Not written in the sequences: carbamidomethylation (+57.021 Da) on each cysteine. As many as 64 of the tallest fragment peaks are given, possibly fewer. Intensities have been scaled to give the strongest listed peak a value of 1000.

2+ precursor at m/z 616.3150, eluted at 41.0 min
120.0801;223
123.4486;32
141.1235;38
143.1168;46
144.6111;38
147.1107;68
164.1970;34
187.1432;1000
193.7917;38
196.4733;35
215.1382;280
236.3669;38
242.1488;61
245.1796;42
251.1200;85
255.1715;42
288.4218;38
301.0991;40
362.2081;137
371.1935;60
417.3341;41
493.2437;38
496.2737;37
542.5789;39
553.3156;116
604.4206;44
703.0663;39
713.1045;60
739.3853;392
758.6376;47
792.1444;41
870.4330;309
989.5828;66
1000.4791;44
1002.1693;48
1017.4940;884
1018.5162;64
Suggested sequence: TIFMWYRSK
Confidence: 0.99
Modified residues: none
Chemical formula: C59H86N14O13S
Order not shown by the fragments: T1-I2, Y6-S8
Fragment matches:
120.0801;223 = imm(F)
123.4486;32 = unknown
141.1235;38 = unknown
143.1168;46 = unknown
144.6111;38 = unknown
147.1107;68 = y1
164.1970;34 = unknown
187.1432;1000 = a2
193.7917;38 = unknown
196.4733;35 = unknown
215.1382;280 = b2
236.3669;38 = unknown
242.1488;61 = unknown
245.1796;42 = unknown
251.1200;85 = unknown
255.1715;42 = unknown
288.4218;38 = unknown
301.0991;40 = unknown
362.2081;137 = b3
371.1935;60 = unknown
417.3341;41 = unknown
493.2437;38 = b4
496.2737;37 = unknown
542.5789;39 = unknown
553.3156;116 = y4
604.4206;44 = unknown
703.0663;39 = unknown
713.1045;60 = unknown
739.3853;392 = y5
758.6376;47 = unknown
792.1444;41 = unknown
870.4330;309 = y6
989.5828;66 = unknown
1000.4791;44 = y7-NH3
1002.1693;48 = unknown
1017.4940;884 = y7
1018.5162;64 = unknown

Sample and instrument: Source organism: Homo sapiens. The enzyme used for digestion was trypsin. Fragmented using HCD.